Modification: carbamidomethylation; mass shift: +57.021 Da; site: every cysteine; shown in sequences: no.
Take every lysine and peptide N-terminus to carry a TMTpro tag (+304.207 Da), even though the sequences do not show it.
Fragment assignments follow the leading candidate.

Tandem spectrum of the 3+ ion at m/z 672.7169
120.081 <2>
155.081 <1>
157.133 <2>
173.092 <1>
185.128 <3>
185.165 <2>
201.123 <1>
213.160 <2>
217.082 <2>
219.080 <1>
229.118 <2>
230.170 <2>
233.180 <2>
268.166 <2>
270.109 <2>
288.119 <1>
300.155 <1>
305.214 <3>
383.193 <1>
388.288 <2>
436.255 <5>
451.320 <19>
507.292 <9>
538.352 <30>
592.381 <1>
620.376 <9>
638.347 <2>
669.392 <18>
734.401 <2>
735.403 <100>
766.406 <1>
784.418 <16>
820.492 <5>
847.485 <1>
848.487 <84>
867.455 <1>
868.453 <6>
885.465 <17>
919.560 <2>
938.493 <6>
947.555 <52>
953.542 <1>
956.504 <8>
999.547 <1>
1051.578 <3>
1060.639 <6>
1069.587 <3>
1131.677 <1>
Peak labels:
  451.320 y1
  538.352 y2
  669.392 y3
  784.418 y4
  885.465 y5
  956.504 y6
  1069.587 y7
  436.255 b1
  507.292 b2
  620.376 b3
  735.403 b4
  848.487 b5
  947.555 b6
  1060.639 b7
  1131.677 b8
  766.406 y4-H2O
  867.455 y5-H2O
  938.493 y6-H2O
  1051.578 y7-H2O
  592.381 a3
  820.492 a5
  919.560 a6
  155.081 AT-H2O internal
  157.133 AI-CO internal
  173.092 AT internal
  185.128 AI internal
  185.165 IV-CO internal
  201.123 ID-CO internal
  213.160 IV internal
  217.082 TD internal
  219.080 MS internal
  229.118 ID internal
  270.109 ATD-H2O internal
  288.119 ATD internal
  300.155 AID internal
  305.214 cleaved tag
Top candidate: MAIDIVLATDMSK - very strong, 99%
Modifications: only the fixed ones | Precursor mass error: -0.2 ppm | Intensity explained: 94% | Backbone bonds with an ion: 12 of 12 | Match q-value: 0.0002 | Neutral mass: 2015.129 Da | Residues whose order the peaks leave open: none

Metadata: The biological material was derived from Rattus norvegicus. Sample details: material: hippocampus; time: aged (70 weeks old at start); tmt mix: ethanol gavage and water gavage rats; fraction: 11. Proteins were digested with trypsin. Instrument of acquisition: Q Exactive HF.